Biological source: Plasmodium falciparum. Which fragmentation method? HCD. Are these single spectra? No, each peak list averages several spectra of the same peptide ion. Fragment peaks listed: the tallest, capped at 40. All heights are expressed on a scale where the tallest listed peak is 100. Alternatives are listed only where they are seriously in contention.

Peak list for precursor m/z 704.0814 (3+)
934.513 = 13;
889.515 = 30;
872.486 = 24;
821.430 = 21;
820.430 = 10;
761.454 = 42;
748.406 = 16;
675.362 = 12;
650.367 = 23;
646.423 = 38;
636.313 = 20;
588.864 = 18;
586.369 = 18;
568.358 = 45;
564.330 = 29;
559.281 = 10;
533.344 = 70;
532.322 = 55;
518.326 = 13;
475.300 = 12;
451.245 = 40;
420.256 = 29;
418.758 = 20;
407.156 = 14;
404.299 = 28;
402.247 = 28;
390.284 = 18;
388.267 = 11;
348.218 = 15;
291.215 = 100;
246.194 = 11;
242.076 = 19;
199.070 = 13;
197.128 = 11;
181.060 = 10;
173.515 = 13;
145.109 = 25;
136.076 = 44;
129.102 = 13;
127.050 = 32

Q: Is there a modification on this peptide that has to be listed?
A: Yes. Present: an iTRAQ 4-plex tag on the N-terminus, carbamidomethylation on C15 and an iTRAQ 4-plex tag on K16.

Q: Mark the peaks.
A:
145.11: tag ion
291.22: y1+
418.76: b7++
451.25: y2+
475.30: b8++
532.32: b9++
564.33: y3+
568.36: b5-H2O+
586.37: b5+
588.86: b10++
675.36: y4-NH3+
821.43: y5+
889.52: y14-H2O++
934.51: y6+

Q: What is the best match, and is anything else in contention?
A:
1. (+144.10)-IGIGTHLINILEQLC(+57.02)K(+144.10)	very strong, 99%

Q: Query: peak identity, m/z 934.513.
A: m/z: 934.513 | Ion: y6+ | Description: the last 6 residues (LEQLCK), charge 1+

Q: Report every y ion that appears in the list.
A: y1, y2, y3, y5 and y6.

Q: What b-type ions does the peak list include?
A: b5, b7, b8, b9 and b10.